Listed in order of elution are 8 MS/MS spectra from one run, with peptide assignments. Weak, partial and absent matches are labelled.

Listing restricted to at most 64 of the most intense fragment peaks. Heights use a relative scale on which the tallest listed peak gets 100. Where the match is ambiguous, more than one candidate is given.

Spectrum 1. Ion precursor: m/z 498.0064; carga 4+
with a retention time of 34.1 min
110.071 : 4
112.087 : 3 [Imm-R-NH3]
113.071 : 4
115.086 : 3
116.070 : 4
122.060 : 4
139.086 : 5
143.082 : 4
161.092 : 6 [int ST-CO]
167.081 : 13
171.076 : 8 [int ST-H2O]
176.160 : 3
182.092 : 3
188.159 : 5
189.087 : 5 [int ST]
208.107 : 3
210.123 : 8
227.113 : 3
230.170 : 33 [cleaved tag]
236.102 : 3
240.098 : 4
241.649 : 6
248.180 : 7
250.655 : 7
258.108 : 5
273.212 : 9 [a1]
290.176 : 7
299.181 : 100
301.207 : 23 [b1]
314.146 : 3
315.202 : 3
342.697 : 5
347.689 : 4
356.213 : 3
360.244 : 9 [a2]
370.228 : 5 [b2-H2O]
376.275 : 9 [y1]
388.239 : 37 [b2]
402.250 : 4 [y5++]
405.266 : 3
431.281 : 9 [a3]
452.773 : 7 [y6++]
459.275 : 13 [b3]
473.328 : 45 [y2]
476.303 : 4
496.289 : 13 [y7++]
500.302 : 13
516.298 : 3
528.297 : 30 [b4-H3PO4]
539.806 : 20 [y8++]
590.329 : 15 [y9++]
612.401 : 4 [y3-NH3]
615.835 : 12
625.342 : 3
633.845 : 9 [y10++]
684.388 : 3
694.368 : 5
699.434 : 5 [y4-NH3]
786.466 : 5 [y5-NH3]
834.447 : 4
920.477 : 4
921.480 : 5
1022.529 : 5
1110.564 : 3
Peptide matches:
* (+229.16)-ASAS(+79.97)PSTSSTSSRPK(+229.16) (98%)
Molecular formula: C73[13C]8H140N21[15N]2O32P
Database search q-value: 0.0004
Species: Homo sapiens
Precursor neutral mass: 1987.996 Da

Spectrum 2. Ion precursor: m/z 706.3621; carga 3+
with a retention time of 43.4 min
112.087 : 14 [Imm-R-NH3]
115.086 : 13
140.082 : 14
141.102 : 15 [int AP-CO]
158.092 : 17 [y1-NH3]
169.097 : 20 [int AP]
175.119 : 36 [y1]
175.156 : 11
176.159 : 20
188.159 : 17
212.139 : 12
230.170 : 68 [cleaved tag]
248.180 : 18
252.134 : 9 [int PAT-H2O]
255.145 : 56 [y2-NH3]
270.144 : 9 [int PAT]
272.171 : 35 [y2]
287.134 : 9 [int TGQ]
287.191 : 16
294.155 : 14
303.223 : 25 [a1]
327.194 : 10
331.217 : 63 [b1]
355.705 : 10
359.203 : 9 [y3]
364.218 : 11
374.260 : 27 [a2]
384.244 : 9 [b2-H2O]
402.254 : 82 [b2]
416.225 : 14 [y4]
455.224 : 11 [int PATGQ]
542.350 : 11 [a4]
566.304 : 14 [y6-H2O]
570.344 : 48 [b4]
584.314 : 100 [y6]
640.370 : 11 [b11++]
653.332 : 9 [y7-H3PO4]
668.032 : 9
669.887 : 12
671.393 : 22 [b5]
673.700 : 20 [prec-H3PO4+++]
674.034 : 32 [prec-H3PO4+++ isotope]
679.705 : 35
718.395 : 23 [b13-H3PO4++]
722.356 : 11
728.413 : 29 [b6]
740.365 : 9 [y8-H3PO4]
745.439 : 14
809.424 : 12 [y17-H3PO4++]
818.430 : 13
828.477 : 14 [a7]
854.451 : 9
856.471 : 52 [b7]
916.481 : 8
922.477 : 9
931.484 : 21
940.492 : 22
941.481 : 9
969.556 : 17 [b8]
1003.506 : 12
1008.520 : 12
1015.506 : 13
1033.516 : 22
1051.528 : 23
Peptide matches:
* (+229.16)-TAPATGQLPGRSS(+79.97)PAGSPR (95%)
Molecular formula: C83[13C]4H147N27[15N]O31P
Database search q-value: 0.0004
Species: Homo sapiens
Precursor neutral mass: 2116.064 Da

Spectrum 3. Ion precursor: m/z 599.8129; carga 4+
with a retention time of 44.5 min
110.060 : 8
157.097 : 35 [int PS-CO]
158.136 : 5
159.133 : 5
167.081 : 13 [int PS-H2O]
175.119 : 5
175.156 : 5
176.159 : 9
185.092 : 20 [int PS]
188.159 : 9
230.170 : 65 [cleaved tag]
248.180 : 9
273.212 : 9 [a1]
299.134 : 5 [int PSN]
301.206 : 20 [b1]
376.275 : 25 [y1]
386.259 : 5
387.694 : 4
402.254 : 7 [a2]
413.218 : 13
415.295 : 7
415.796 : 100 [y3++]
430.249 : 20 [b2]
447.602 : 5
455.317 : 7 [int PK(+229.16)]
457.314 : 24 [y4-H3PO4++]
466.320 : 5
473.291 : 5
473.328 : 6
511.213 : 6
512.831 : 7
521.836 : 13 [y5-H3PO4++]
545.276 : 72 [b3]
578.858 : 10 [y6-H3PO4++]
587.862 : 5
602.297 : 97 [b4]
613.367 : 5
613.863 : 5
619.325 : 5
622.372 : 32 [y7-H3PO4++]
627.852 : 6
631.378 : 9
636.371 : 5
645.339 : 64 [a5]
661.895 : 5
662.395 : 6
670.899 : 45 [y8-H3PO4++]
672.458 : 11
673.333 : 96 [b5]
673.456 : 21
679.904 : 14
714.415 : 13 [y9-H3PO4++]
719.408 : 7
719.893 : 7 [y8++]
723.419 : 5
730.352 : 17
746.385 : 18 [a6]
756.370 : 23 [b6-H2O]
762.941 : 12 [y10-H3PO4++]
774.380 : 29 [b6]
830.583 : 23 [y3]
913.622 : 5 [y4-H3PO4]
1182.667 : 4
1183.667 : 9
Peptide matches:
* (+229.16)-AEDGATPSPSNET(+79.97)PK(+229.16)K(+229.16) (99%)
Molecular formula: C91[13C]12H170N22[15N]3O37P
Species: Homo sapiens
Precursor neutral mass: 2395.222 Da

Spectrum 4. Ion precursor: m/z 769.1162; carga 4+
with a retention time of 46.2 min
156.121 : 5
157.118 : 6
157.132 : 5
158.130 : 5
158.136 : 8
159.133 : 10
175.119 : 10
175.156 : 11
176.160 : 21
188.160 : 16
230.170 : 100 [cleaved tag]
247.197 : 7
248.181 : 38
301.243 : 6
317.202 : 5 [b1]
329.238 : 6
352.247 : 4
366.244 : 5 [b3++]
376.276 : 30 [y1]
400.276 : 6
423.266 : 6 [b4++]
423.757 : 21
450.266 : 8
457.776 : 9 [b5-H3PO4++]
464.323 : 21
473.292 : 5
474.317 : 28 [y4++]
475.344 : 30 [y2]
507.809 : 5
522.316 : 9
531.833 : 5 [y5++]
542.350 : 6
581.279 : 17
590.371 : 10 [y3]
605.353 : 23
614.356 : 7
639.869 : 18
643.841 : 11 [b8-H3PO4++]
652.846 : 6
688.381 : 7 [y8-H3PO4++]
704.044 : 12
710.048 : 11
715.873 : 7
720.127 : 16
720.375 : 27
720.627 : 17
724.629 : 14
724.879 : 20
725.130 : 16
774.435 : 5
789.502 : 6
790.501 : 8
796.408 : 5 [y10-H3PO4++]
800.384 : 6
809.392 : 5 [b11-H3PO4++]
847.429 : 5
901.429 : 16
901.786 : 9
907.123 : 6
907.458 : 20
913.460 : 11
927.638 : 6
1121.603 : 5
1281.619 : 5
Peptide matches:
* (+229.16)-SGK(+229.16)NS(+79.97)QEDSEDS(+79.97)EDK(+229.16)DVK(+229.16) (55%)
* (+229.16)-SGK(+229.16)NS(+79.97)QEDS(+79.97)EDSEDK(+229.16)DVK(+229.16) (45%)
Species: Homo sapiens
Precursor neutral mass: 3072.436 Da

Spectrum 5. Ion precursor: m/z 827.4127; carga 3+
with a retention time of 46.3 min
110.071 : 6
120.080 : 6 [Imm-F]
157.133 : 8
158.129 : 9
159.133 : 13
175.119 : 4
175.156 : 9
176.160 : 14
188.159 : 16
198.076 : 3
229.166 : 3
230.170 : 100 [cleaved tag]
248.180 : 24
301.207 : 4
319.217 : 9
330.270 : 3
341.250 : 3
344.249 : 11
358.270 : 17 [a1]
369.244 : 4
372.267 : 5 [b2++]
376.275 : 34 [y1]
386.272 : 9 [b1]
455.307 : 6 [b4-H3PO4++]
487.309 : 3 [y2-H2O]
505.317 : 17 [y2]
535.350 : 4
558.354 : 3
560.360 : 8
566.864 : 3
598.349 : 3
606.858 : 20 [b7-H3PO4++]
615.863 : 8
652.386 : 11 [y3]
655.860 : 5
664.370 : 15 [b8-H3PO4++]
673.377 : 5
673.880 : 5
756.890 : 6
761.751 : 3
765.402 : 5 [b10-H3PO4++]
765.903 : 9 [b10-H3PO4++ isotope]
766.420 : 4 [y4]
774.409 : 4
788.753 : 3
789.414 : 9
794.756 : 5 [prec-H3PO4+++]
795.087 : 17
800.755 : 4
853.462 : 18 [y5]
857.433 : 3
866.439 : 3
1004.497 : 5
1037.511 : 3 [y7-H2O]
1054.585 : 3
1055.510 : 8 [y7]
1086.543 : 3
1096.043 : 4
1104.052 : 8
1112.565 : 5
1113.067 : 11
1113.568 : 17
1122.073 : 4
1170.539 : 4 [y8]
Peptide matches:
* (+229.16)-RK(+229.16)PS(+79.97)TSDDSDSNFEK(+229.16) (85%)
* (+229.16)-RK(+229.16)PSTS(+79.97)DDSDSNFEK(+229.16) (5%)
Molecular formula: C93[13C]12H170N24[15N]3O39P
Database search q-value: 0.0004
Species: Homo sapiens
Precursor neutral mass: 2479.216 Da

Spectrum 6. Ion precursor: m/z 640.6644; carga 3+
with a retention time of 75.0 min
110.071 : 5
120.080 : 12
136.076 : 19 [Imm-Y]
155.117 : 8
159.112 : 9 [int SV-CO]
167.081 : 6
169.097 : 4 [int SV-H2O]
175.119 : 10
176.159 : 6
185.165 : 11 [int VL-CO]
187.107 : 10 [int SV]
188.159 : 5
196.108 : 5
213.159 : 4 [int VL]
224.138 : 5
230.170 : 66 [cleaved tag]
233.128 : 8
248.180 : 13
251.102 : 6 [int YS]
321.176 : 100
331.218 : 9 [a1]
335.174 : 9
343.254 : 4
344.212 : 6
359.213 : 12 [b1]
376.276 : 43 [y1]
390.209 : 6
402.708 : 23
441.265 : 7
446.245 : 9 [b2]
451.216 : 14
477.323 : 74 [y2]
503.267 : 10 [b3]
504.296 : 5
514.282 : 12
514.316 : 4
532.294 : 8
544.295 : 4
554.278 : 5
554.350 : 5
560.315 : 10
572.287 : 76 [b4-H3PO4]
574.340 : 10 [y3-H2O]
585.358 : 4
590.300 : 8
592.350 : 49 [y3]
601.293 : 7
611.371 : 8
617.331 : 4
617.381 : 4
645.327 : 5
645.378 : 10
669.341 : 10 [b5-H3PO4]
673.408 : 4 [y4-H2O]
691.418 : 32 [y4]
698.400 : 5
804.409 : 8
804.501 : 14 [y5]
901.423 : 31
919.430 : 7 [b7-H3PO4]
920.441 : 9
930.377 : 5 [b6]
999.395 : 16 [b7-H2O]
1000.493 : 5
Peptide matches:
* (+229.16)-ESGS(+79.97)PYSVLVDTK(+229.16) (95%)
Molecular formula: C76[13C]8H137N16[15N]2O30P
Species: Homo sapiens
Precursor neutral mass: 1918.971 Da

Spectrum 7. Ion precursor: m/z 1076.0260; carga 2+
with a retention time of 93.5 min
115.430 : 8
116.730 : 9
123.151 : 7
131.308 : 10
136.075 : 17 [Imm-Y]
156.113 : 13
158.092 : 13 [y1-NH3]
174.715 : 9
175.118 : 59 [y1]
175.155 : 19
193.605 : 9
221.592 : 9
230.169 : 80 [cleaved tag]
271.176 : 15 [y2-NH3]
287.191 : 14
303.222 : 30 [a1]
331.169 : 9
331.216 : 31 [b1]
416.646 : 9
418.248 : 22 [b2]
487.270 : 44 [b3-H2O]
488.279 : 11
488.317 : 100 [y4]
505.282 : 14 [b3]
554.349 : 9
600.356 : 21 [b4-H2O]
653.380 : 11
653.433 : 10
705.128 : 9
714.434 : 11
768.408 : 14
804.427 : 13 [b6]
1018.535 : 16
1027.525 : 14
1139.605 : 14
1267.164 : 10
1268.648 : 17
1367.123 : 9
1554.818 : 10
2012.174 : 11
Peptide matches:
* (+229.16)-TSSIADEGTY(+79.97)TLDSILR (35%)
* (+229.16)-TSSIADEGT(+79.97)YTLDSILR (30%)
* (+229.16)-TSSIADEGTYT(+79.97)LDSILR (20%)
Species: Homo sapiens
Precursor neutral mass: 2150.037 Da

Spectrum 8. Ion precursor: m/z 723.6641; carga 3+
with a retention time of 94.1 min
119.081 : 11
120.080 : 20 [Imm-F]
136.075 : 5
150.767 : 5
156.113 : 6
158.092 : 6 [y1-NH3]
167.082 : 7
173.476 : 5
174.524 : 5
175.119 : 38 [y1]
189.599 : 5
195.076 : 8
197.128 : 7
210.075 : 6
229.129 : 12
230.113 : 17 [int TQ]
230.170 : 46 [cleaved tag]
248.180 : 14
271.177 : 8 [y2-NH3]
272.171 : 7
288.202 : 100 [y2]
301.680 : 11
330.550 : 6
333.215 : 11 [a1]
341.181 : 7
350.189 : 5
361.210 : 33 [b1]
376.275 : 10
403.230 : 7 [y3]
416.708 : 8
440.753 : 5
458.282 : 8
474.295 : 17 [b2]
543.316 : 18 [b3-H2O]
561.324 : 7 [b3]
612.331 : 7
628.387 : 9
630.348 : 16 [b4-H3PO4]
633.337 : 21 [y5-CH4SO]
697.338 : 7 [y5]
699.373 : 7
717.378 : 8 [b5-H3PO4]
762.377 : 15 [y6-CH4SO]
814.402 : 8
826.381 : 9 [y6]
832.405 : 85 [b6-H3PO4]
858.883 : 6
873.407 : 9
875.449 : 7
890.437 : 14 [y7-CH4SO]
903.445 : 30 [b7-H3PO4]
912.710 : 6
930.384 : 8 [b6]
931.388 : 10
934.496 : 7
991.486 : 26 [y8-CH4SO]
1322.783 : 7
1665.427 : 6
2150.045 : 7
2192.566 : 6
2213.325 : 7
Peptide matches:
* (+229.16)-MLSS(+79.97)SDAITQEFM(+15.99)DLR (60%)
* (+229.16)-MLSSS(+79.97)DAITQEFM(+15.99)DLR (25%)
* (+229.16)-MLS(+79.97)SSDAITQEFM(+15.99)DLR (10%)
Species: Homo sapiens
Precursor neutral mass: 2167.970 Da

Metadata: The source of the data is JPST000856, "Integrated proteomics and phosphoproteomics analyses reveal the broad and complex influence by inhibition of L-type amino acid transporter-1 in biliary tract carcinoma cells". The material is from Homo sapiens. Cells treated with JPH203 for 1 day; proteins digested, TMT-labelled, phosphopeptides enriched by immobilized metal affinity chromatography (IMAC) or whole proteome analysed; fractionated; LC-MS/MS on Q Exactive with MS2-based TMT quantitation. Recorded for this sample: strain: KKU-213; material: biliary tract cancer cells; extract: IMAC phosphopeptide enrichment. Peptides were produced with trypsin as the protease. MS instrument: Q Exactive.